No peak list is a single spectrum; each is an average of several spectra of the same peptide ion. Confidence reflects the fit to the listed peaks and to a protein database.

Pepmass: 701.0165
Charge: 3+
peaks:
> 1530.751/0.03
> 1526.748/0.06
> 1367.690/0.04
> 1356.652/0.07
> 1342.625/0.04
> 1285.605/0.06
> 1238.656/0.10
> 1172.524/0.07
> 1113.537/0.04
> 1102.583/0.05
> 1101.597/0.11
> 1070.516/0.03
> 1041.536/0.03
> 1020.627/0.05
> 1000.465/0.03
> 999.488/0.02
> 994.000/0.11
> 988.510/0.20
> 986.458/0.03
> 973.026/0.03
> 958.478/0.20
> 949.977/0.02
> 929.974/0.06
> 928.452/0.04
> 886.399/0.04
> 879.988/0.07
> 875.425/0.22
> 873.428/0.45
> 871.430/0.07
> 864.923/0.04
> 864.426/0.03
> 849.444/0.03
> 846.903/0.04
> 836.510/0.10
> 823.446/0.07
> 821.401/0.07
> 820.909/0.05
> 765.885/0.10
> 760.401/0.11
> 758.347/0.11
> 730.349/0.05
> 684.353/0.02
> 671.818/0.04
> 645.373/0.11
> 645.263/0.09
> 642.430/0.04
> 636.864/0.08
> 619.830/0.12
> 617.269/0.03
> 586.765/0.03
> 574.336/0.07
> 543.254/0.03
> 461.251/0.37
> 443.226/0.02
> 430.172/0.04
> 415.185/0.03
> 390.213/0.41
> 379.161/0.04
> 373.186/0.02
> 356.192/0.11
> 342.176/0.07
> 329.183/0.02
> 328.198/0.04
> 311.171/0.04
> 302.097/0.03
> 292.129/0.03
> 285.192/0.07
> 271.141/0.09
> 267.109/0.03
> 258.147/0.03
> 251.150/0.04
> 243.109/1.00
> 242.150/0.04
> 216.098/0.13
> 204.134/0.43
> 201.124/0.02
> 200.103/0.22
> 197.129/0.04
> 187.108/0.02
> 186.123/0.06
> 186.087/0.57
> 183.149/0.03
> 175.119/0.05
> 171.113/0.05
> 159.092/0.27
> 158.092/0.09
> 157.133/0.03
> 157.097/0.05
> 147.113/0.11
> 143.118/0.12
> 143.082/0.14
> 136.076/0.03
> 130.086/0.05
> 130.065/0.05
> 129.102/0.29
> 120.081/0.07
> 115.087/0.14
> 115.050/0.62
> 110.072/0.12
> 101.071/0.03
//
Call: (carb)-AAGLSQYEHLIDDAIAWGK
Match confidence: 0.99
Modifications: carbamylation on the N-terminus
Monoisotopic mass: 2100.0276 Da
Share of listed intensity explained: 75%
Protein: Transaldolase A (talA, P0A867)
Protein positions: 41-59
Species: Escherichia coli
Residues whose order the peaks leave open: none
Peak assignments: 101.071: Imm-Q, 110.072: Imm-H, 115.050: b1, 129.102: y1-18, 130.086: y1-17, 136.076: Imm-Y, 143.118: internal-GL-28, 147.113: y1, 158.092: a2, 159.092: Imm-W, 171.113: internal-GL, 186.087: b2, 186.123: y2-18, 187.108: y2-17, 201.124: internal-LS, 204.134: y2, 216.098: internal-SQ, 242.150: internal-AGL, 243.109: b3, 251.150: internal-HL, 258.147: internal-GLS, 267.109: internal-EH, 292.129: internal-QY, 302.097: internal-DDA, 311.171: internal-LSQ-18, 328.198: a4, 329.183: internal-LSQ, 356.192: b4, 373.186: y3-17, 379.161: internal-SQY, 390.213: y3, 415.185: internal-IDDA, 430.172: internal-YEH, 443.226: b5, 461.251: y4, 543.254: internal-YEHL, 574.336: y5, 619.830: y11(2+), 645.373: y6, 684.353: y12(2+), 760.401: y7, 765.885: y13(2+), 820.909: b15(2+), 821.401: y14-17(2+), 864.426: y15-18(2+), 864.923: y15-17(2+), 873.428: y15(2+), 875.425: y8, 929.974: y16(2+), 949.977: y17-17(2+), 958.478: y17(2+), 988.510: y9, 994.000: y18(2+), 1101.597: y10, 1102.583: y10 iso1, 1113.537: b10, 1238.656: y11, 1367.690: y12, 1530.751: y13

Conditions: Sample species: Escherichia coli. The spectra were recorded with HCD fragmentation.